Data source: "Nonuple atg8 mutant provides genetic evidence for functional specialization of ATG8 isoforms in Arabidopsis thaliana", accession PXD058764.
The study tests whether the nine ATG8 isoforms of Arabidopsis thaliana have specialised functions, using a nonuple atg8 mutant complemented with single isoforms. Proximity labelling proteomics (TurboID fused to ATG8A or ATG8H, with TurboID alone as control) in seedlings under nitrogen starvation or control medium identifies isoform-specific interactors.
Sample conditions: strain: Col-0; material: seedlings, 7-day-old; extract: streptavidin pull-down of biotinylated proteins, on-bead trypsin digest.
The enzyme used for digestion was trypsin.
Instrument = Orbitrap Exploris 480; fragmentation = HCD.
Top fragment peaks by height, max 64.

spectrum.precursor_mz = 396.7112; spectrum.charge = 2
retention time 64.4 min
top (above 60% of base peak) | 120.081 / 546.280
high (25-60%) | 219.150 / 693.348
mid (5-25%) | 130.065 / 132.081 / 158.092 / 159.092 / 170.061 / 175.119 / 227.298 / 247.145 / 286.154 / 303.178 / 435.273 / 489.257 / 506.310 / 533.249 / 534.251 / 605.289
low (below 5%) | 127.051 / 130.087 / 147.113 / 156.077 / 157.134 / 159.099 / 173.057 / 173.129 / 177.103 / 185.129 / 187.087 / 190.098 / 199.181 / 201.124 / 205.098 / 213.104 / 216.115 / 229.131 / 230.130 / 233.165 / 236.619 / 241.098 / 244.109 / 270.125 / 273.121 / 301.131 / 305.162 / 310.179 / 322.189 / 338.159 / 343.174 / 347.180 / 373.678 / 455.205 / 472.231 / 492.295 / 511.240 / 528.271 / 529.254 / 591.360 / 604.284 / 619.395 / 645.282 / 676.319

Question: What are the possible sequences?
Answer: VFGWGAR
Confidence: 99%

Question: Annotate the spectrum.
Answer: 120.08: imm F, 158.09: y1-NH3, 159.09: imm W, 175.12: y1, 177.10: internal FG-CO, 205.10: internal FG, 216.12: internal GW-CO, 219.15: a2, 229.13: b2-H2O, 236.62: y4-NH3++, 244.11: internal GW, 247.15: b2, 286.15: b3-H2O, 301.13: internal GWG, 303.18: y3, 347.18: y6++, 472.23: b4-H2O, 489.26: y4, 529.25: b5-H2O, 546.28: y5, 676.32: y6-NH3, 693.35: y6

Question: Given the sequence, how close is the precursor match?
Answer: m/z calculated: 396.7112. Resulting error: 0.0 ppm.

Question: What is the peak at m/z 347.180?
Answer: The peak at m/z 347.180 is assigned to y6++, which represents the last 6 residues (FGWGAR), charge 2+.

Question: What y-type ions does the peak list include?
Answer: y1, y3, y4, y5 and y6.

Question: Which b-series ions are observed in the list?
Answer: b2.